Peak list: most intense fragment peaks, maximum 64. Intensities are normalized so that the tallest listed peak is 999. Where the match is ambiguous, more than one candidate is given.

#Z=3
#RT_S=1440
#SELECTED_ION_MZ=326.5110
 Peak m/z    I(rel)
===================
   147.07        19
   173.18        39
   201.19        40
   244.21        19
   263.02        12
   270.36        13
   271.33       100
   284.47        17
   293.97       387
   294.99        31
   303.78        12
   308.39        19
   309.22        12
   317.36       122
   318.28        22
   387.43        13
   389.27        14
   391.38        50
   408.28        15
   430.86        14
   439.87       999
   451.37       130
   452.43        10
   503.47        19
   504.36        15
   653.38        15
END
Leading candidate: VPKEYWR - 99%
Calculated mass: 976.5131 Da | Mass error: -1.9 ppm | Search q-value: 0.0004
Peak labels: 439.87 is y6(2+) | 293.97 is y6(3+) | 391.38 is y5(2+)

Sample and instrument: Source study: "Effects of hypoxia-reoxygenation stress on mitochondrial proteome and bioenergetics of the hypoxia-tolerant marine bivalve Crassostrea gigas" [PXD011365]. Sample from Magallana gigas. Conditions of this sample: material: gill mitochondria. Protease for the digest: trypsin. Fragmented using CID. Low-resolution MS/MS; allow 0.5 m/z on fragment masses.